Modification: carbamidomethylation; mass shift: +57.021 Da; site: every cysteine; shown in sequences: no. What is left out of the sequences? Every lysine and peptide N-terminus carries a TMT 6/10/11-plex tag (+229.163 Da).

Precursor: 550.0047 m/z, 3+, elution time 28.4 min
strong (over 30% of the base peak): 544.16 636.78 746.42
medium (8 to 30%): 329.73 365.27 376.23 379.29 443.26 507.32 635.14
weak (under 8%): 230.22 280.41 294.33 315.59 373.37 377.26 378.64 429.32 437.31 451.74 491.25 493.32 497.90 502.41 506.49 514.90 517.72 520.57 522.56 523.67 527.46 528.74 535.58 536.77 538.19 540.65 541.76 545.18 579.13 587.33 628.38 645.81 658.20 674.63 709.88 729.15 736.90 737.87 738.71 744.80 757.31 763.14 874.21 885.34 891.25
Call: KAVQQSGDK
How sure: secure, 99%
Also possible: nothing close
Error: -0.1 ppm
Explained intensity: 49%
Backbone bonds with an ion: 6 of 8
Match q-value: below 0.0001
Taxon: Mus musculus
Identified fragments:
544.16 → prec-H2O^3
636.78 → b8^2
507.32 → b5^2
376.23 → y1
443.26 → b4^2
379.29 → b3^2
635.14 → y4
329.73 → b2^2
763.14 → y5
891.25 → y6
757.31 → b3
579.13 → b7^2
491.25 → y2
885.34 → b4
377.26 → y1 iso1

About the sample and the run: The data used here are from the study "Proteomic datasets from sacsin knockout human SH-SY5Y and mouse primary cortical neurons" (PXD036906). The material is from Mus musculus. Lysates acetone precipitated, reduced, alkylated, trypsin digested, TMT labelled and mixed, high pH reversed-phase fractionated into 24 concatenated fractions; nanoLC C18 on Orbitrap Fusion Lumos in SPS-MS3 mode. The proteins had been digested by trypsin. Note that fragmentation was by CID. The fragment scans are low resolution (about ±0.5 m/z).